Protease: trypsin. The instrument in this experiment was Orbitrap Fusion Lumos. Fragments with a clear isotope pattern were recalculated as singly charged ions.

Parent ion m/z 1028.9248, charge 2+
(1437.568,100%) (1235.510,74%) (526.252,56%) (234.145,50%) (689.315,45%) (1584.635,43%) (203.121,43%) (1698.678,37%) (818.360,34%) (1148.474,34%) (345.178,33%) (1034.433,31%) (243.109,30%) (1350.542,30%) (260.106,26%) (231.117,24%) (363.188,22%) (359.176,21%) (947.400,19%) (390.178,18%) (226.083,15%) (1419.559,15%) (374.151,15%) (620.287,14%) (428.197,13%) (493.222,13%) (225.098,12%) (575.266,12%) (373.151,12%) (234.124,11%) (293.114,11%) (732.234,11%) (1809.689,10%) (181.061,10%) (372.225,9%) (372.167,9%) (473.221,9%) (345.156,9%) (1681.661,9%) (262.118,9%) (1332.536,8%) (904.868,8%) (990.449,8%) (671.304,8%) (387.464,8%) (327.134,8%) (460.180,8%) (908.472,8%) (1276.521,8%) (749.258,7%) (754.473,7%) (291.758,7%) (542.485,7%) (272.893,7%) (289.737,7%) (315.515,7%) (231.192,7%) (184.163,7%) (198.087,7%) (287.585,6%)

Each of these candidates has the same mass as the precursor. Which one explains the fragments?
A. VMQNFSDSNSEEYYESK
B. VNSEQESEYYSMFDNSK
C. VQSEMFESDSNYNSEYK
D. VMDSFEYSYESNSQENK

Selected: A, VMQNFSDSNSEEYYESK.

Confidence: 99%
Fragment ions: y12 (1437.57) | y10 (1235.51) | y4 (526.25) | y2 (234.15) | y5 (689.32) | y13 (1584.64) | a2 (203.12) | y14 (1698.68) | y6 (818.36) | y9 (1148.47) | y3-H2O (345.18) | y8 (1034.43) | int. QN (243.11) | y11 (1350.54) | int. MQ (260.11) | b2 (231.12) | y3 (363.19) | b3 (359.18) | y7 (947.40) | int. QNF (390.18) | y12-H2O (1419.56) | int. MQN (374.15) | b5 (620.29) | int. NF-CO (234.12) | int. EY (293.11) | b4 (473.22) | y14-NH3 (1681.66) | int. NF (262.12) | y11-H2O (1332.54) | y15-H2O++ (904.87) | y5-H2O (671.30) | int. YY (327.13)